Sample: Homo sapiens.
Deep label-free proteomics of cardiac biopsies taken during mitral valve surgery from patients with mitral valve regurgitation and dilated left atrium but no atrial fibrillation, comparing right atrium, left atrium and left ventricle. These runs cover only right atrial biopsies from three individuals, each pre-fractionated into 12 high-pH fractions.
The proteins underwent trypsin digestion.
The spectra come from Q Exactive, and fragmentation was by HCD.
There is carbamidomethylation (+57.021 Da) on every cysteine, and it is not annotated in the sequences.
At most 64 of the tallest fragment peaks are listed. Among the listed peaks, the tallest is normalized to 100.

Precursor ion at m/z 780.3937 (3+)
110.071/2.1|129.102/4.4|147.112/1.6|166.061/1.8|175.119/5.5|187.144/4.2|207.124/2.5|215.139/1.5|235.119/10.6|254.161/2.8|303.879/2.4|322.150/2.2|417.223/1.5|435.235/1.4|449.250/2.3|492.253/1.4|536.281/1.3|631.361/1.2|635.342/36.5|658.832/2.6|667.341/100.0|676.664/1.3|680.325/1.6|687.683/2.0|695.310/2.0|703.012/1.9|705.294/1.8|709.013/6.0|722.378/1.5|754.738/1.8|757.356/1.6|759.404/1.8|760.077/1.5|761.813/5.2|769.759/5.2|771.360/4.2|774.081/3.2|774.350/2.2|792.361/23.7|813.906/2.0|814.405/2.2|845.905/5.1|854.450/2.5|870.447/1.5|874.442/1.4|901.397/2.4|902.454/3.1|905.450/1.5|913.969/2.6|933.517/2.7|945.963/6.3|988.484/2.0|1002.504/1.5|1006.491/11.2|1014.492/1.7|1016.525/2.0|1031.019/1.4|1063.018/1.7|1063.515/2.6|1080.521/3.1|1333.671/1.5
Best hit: TLPHSLGGAGDPRPPQAM[Oxidation]EVHR (confidence 90%)
Modified residues: oxidation on M18
Molecular formula: C99H159N33O31S
Calculated monoisotopic mass: 2338.1600 Da
Explained intensity: 73%
Bonds covered: 9 of 21
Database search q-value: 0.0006
Source protein: Myomesin-3 (MYOM3, Q5VTT5)
Neutral mass: 2338.159 Da
Order not fixed by the main ion series: T1-L2, G7-D11, P12-R13, P14-V20
Explained peaks:
110.071/2.1 immonium H|129.102/4.4 ?|147.112/1.6 ?|166.061/1.8 ?|175.119/5.5 y1|187.144/4.2 a2|207.124/2.5 PH-CO internal|215.139/1.5 b2|235.119/10.6 PH internal|254.161/2.8 PR internal|303.879/2.4 ?|322.150/2.2 PHS internal|417.223/1.5 ?|435.235/1.4 LPHS internal|449.250/2.3 b4|492.253/1.4 PHSLG internal|536.281/1.3 b5|631.361/1.2 b6-H2O|635.342/36.5 y11-CH4SO++|658.832/2.6 y11-NH3++|667.341/100.0 y11++|676.664/1.3 y19+++|680.325/1.6 ?|687.683/2.0 ?|695.310/2.0 ?|703.012/1.9 ?|705.294/1.8 ?|709.013/6.0 y20+++|722.378/1.5 ?|754.738/1.8 ?|757.356/1.6 ?|759.404/1.8 ?|760.077/1.5 ?|761.813/5.2 ?|769.759/5.2 ?|771.360/4.2 ?|774.081/3.2 ?|774.350/2.2 ?|792.361/23.7 ?|813.906/2.0 y16-CH4SO++|814.405/2.2 y16-CH4SO++ M+1|845.905/5.1 y16++|854.450/2.5 ?|870.447/1.5 y17-CH4SO++|874.442/1.4 ?|901.397/2.4 ?|902.454/3.1 y17++|905.450/1.5 ?|913.969/2.6 y18-CH4SO++|933.517/2.7 ?|945.963/6.3 y18++|988.484/2.0 b11-H2O|1002.504/1.5 ?|1006.491/11.2 b11|1014.492/1.7 b20++|1016.525/2.0 y9-CH4SO|1031.019/1.4 y20-CH4SO++|1063.018/1.7 y20++|1063.515/2.6 y20++ M+1|1080.521/3.1 y9|1333.671/1.5 y11